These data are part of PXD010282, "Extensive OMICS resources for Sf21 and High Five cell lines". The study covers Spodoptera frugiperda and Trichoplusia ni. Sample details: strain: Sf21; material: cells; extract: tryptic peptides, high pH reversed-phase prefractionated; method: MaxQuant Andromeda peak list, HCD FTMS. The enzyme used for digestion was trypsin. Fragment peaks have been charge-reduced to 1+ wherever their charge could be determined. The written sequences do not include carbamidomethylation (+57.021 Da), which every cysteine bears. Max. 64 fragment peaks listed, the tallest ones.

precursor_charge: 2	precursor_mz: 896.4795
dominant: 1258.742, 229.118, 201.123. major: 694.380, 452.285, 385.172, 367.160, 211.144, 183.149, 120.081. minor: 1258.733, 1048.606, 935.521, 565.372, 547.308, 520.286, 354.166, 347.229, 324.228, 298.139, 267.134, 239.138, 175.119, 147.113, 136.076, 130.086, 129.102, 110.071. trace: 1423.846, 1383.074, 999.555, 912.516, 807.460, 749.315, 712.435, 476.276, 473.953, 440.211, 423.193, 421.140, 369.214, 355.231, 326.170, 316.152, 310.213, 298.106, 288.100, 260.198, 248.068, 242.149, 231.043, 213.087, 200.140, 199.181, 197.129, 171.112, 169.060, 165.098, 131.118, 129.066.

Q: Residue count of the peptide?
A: 16 residues long.

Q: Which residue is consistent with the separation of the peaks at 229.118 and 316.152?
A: Peak-to-peak difference 87.034; matches serine (S), residue mass 87.032.

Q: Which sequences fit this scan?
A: DISSMPILQLFAESIK
Estimated confidence: firm, 99%

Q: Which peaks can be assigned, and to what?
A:
201.123  a2
229.118  b2
1258.742  y11
183.149  PI-CO internal
120.081  immonium F
385.172  b4-H2O
211.144  PI internal
452.285  PILQ internal
694.380  y6
298.139  b3-H2O
1048.606  y9
147.113  y1
565.372  PILQL internal
130.086  y1-NH3
935.521  y8
547.308  y5
347.229  y3
129.102  y1-H2O
324.228  PIL internal
807.460  y7
316.152  b3
242.149  LQ internal
260.198  y2
476.276  y4